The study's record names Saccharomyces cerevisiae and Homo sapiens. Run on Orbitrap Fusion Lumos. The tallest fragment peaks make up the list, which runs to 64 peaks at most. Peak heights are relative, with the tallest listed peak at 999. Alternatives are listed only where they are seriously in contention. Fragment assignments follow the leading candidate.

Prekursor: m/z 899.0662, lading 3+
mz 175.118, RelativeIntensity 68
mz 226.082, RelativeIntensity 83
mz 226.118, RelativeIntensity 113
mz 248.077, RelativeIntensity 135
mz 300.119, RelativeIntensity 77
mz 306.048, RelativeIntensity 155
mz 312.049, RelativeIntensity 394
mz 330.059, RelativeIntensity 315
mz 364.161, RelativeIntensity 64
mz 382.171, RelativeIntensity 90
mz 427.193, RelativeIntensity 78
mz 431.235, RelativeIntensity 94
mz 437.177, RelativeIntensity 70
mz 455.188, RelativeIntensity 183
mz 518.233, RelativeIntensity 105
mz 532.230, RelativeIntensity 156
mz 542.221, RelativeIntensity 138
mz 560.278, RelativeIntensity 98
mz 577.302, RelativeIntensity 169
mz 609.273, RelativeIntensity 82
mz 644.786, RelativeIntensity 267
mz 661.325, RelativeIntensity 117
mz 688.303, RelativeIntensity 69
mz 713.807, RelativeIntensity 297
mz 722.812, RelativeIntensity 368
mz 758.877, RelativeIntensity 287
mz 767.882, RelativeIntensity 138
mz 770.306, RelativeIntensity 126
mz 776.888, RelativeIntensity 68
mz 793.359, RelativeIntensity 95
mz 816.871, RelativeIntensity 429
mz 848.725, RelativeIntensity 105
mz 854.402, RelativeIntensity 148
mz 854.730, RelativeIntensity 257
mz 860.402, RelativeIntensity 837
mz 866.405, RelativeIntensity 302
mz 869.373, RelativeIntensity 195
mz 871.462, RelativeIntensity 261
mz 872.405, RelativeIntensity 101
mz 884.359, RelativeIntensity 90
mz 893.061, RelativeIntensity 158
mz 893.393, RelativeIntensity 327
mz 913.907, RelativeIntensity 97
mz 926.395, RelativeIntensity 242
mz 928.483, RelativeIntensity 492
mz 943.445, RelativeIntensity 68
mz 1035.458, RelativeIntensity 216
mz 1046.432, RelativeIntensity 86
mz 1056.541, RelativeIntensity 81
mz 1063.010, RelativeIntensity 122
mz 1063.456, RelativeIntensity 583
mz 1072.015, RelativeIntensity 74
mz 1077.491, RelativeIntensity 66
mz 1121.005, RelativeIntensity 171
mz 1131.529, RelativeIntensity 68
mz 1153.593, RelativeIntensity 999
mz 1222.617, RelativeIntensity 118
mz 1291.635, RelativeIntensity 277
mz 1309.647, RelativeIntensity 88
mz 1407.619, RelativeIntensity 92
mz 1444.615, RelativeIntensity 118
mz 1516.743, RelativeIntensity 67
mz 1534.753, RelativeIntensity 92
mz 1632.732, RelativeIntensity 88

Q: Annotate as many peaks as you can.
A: 175.118 = y1; 431.235 = y3; 560.278 = y4; 661.325 = y5; 871.462 = y7; 928.483 = y8; 1056.541 = y9; 1153.593 = y10; 577.302 = y10^2; 1407.619 = y12; 1632.732 = y14; 816.871 = y14^2; 913.907 = y16^2; 1077.491 = y19^2; 1121.005 = y20^2; 793.359 = y21^3; 455.188 = b4; 542.221 = b5; 770.306 = b7; 869.373 = b8; 926.395 = b9; 1063.456 = b10; 532.230 = b10^2; 644.786 = b12^2; 688.303 = b13^2; 884.359 = b16^2; 1222.617 = y11-H3PO4; 1309.647 = y12-H3PO4; 1534.753 = y14-H3PO4; 767.882 = y14-H3PO4^2; 1072.015 = y20-H3PO4^2; 300.119 = b3-H2O; 437.177 = b4-H2O; 1046.432 = b10-NH3; 1444.615 = b14-H3PO4; 722.812 = b14-H3PO4^2; 427.193 = a4; 1035.458 = a10; 866.405 = parent-H3PO4^3; 893.061 = parent-H2O^3; 893.393 = parent-NH3^3; 226.118 = int PQ

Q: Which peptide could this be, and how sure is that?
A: (ac)-SSTHSNNVGHPQSS(ph)PQGPLTEQQR
Probability: 0.98